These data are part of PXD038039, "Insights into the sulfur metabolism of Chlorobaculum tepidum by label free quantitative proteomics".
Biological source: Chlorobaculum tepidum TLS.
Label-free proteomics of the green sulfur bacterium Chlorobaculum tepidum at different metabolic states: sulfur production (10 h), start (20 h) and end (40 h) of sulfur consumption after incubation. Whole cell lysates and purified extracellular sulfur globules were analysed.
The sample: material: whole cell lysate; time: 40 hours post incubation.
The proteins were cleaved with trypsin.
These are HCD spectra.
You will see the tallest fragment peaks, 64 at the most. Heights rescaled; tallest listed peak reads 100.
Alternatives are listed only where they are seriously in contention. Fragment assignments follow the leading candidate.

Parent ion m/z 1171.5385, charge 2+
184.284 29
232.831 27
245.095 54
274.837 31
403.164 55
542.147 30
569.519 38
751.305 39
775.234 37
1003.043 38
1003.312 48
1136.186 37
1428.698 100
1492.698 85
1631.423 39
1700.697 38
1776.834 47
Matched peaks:
* 1492.70 = y13
* 245.10 = b2
* 403.16 = b4
* 1428.70 = y13-64
* 1776.83 = y16-64
Peptide matches:
* M[Oxidation]PSAVGYQPTLSTEM[Oxidation]GELQDR - 60%